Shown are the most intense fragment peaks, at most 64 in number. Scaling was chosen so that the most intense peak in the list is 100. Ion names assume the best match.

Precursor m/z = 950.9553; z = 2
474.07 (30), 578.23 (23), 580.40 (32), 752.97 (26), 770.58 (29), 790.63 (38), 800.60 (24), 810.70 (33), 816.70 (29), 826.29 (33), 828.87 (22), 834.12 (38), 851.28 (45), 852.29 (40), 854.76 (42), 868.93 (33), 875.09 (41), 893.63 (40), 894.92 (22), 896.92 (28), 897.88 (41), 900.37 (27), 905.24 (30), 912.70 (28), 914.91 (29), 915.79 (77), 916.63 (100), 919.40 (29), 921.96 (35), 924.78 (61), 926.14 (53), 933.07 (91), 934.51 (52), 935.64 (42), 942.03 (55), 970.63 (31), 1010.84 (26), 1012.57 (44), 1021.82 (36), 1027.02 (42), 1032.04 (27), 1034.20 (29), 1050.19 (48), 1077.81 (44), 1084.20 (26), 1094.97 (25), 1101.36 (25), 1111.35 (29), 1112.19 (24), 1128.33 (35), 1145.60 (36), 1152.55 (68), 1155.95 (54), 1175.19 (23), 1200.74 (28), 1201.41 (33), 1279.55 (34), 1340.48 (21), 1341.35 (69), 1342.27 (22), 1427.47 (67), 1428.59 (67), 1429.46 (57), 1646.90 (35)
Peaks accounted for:
b5: 474.07
y5: 578.23
y7: 851.28
b9-18: 919.40
p-18^2: 942.03
y9: 1111.35
y9 13C: 1112.19
y11: 1340.48
y12: 1427.47
y12 13C: 1428.59
Rank 1: FGVAVSNN[+0.9840]FIC[+57.0215]LSQMGR [40%] or FGVAVSN[+0.9840]NFIC[+57.0215]LSQMGR [10%]

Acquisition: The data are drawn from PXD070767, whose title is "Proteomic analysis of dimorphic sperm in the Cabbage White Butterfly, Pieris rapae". The material is from Pieris rapae rapae. Sperm from ejaculatory duct separated by panning in PBS with protease inhibitor, pelleted; tryptic peptides on 50 cm PepMap C18, 240 min gradient, Orbitrap Fusion Lumos DDA positive mode, CID MS2; label-free quantification in Proteome Discoverer 2.4. The protease here was trypsin. Instrument: Orbitrap Fusion Lumos, CID. Fragment masses are of low resolution, good to about 0.5 m/z.